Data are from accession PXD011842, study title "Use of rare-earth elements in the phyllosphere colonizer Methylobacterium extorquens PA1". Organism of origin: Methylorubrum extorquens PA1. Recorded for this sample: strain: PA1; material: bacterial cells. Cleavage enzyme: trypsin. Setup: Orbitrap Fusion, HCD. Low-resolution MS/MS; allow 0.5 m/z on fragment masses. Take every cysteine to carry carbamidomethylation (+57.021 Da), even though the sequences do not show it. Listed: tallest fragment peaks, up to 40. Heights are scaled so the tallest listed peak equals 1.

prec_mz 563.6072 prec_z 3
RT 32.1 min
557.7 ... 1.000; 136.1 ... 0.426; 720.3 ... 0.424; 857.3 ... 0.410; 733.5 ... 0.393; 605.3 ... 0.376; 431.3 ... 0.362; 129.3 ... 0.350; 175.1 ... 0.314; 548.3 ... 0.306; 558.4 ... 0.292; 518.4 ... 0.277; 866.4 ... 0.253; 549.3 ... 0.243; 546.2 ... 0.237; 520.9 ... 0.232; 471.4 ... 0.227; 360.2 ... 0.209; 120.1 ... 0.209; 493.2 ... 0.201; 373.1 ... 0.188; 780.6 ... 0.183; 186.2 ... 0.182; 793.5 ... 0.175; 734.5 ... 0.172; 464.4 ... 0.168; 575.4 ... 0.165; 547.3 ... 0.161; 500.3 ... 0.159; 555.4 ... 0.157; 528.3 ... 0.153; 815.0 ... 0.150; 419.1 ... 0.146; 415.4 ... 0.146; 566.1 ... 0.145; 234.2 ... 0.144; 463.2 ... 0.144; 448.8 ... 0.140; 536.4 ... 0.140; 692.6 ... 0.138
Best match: ESGRYEAYGKEMLR (90%)
Modifications: none
Elemental formula: C72H113N21O24S
Mass error: +0.6 ppm
Share of listed intensity explained: 38%
Bond coverage: 6 of 13
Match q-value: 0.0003
Source protein: Proline--tRNA ligase (proS, A9W1L5)
Fragment assignments: 175.1: y1 | 419.1: y3 | 548.3: y4 | 733.5: y6 | 448.8: y7^2 | 780.6: y13^2 | 520.9: y13^3 | 793.5: b7 | 575.4: b5-18 | 692.6: b12-18^2 | 557.7: precursor-18^3 | 136.1: immonium Y | 734.5: y6 M+1